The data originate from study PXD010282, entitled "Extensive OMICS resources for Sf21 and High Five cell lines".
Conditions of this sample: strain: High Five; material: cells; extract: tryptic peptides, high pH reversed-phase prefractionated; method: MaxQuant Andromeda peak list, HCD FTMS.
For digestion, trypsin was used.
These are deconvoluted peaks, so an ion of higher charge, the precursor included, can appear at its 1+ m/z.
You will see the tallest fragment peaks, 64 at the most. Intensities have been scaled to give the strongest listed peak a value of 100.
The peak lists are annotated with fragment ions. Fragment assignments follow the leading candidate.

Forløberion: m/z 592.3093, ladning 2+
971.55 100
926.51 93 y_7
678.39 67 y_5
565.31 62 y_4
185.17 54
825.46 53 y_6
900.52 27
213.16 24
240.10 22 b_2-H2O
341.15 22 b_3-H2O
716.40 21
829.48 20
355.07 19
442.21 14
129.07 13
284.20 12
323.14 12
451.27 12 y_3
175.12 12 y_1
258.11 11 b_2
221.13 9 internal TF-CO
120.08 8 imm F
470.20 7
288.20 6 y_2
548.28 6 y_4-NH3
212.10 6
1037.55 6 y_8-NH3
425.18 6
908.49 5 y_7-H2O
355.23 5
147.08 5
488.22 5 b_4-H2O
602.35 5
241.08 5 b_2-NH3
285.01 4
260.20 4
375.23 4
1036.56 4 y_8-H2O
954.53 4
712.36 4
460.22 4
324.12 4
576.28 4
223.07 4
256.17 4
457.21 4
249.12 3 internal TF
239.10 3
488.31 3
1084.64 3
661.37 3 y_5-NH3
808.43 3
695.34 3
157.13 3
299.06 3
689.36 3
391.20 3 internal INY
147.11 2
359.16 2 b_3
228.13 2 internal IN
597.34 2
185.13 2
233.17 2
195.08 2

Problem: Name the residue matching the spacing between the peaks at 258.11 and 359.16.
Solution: The match is threonine (T): gap 101.05, residue mass 101.05.

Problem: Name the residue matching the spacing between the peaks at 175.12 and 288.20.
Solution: Gap: 113.08 | Match: leucine or isoleucine (L/I) | Residue mass: 113.08

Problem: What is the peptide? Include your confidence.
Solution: EQTFINYIR
Probability: 0.99

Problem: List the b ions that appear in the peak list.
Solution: b2 and b3.